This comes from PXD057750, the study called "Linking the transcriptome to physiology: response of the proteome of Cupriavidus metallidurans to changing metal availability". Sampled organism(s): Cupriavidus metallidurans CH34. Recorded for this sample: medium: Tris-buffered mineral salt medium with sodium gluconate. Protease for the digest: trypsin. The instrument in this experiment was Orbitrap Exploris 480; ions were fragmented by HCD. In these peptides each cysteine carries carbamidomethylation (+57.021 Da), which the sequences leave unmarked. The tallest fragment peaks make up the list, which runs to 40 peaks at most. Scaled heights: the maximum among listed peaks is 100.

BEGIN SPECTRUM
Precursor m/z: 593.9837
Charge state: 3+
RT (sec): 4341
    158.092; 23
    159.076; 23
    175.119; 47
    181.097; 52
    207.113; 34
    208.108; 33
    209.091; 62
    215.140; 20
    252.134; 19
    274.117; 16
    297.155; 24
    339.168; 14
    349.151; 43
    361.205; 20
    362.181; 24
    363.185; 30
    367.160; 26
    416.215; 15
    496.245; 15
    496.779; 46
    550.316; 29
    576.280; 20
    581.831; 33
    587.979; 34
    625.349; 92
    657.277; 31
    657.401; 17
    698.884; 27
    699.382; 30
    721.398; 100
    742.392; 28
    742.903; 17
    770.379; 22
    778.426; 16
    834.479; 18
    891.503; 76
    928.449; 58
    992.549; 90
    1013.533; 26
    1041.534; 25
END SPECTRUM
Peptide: QPASFSGITGIKPTYGR (confidence 99%)
Modifications: none
Molecular formula: C80H126N22O24
Monoisotopic mass: 1778.9315 Da
Precursor mass error: -1.3 ppm
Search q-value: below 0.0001
From protein: Glutamyl-tRNA(Gln) amidotransferase subunit A (gatA, Q1LSE1)
Protein positions: 182-198
Annotation:
158.092  y1-NH3
159.076  internal-AS
175.119  y1
208.108  b2-H2O
209.091  b2-NH3
215.140  internal-IT
297.155  b3
361.205  y6 2+
367.160  b4-NH3
496.779  y9 2+
576.280  y5-NH3
581.831  y11 2+
587.979  parent-H2O 3+
625.349  y12 2+
698.884  y13 2+
699.382  y13 2+ isotope
721.398  y6
742.392  y14 2+
770.379  b8-H2O
834.479  y7
891.503  y8
928.449  b10-H2O
992.549  y9
1041.534  b11-H2O